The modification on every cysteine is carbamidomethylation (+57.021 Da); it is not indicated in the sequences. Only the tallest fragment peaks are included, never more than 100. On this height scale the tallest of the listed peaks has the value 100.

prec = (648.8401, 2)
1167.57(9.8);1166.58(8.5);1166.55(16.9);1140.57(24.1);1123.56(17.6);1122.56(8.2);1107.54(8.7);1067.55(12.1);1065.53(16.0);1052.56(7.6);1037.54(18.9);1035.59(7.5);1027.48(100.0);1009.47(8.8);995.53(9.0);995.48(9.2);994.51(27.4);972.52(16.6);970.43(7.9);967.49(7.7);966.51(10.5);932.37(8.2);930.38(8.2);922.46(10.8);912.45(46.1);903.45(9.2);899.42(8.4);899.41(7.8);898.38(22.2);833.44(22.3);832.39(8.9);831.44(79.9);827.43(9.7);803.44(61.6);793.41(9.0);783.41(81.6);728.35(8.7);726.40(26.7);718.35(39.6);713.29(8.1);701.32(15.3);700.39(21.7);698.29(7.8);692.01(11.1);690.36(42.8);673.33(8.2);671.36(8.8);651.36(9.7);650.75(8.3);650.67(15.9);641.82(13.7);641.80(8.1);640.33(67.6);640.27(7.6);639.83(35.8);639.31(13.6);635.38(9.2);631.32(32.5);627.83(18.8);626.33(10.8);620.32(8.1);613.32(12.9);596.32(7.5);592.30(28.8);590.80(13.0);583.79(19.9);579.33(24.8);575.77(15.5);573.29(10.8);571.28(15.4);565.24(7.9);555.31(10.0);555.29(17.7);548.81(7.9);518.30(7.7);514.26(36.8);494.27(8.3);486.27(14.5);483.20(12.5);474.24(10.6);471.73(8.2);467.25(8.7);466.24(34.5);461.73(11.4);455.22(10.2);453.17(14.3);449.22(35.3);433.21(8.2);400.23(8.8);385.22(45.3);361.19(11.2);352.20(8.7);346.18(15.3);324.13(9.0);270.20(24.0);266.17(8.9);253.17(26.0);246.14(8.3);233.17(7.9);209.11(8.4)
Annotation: 466.24 (y4), 579.33 (y5 +I), 726.40 (y6 +F), 783.41 (y7 +G), 912.45 (y8 +E), 1027.48 (y9 +D), 592.30 (y10²⁺ +R), 270.20 (b2 +LR), 385.22 (b3 +D), 514.26 (b4 +E), 571.28 (b5 +G), 718.35 (b6 +F), 831.44 (b7 +I), 994.51 (b8 +Y), 1065.53 (b9 +A), 1122.56 (b10 +G), 449.22 (y4-NH3), 1009.47 (y9-H2O), 1166.55 (y10-NH3), 583.79 (y10-NH3²⁺), 253.17 (b2-NH3), 701.32 (b6-NH3), 486.27 (a4), 690.36 (a6), 803.44 (a7), 966.51 (a8), 1037.54 (a9), 639.83 (p-H2O²⁺), 640.33 (p-NH3²⁺)
Proposed sequence: LRDEGFIYAGR [99%]
Mods: none; Chemical formula: C58H89N17O17; Monoisotopic mass: 1295.6622 Da; Precursor error: +2.6 ppm; Intensity explained: 56%; Cleavages seen: 10 of 10; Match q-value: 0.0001; Precursor neutral mass: 1295.666 Da; Order taken from the database: none

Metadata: The sample comes from Adineta vaga. Experimental condition: material: whole animal soluble protein extract. The peptides come from proteins digested with trypsin. The instrument used was timsTOF Pro.